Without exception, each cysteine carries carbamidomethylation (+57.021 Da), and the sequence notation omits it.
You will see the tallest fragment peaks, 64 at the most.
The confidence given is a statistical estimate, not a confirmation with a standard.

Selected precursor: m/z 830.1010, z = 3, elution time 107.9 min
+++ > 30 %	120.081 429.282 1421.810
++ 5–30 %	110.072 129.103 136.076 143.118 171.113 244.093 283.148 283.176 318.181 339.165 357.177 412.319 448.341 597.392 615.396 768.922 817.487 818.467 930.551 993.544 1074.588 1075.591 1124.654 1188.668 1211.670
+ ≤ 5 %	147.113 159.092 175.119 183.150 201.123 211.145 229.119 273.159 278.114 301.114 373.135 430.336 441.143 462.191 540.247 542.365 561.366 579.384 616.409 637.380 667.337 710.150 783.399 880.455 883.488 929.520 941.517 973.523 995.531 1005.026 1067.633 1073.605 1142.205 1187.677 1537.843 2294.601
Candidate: GIFYNEEVDPLSGHLFQLPGKK - almost certain, 99%
Modifications: none; Calculated mass: 2487.2798 Da; Precursor mass error: +0.5 ppm; Bonds covered: 12 of 21; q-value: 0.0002; Protein's organism: Apis mellifera; Measured neutral mass: 2487.281 Da; Order taken from the database: G1-I2, Y4-E7, P10-L11, H14-L15, F16-Q17, P19-K21
Annotated peaks: 110.07 -> immonium H | 120.08 -> immonium F | 129.10 -> y1-H2O | 136.08 -> immonium Y | 143.12 -> a2 | 147.11 -> y1 | 171.11 -> b2 | 183.15 -> int(PL-CO) | 201.12 -> int(LS) | 211.15 -> int(PL) | 229.12 -> int(EV) | 244.09 -> int(NE) | 278.11 -> int(YN) | 283.18 -> int(PGK) | 318.18 -> b3 | 373.14 -> int(NEE) | 429.28 -> y4 | 542.37 -> y5 | 768.92 -> y14++ | 817.49 -> y7 | 818.47 -> y15++ | 995.53 -> y18-H2O++ | 1067.63 -> y9 | 1124.65 -> y10 | 1211.67 -> y11 | 1421.81 -> y13

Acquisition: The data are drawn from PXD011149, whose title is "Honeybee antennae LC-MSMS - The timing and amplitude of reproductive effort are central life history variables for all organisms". Source species: Apis mellifera. Digestion of the proteins employed trypsin. Run on Q Exactive.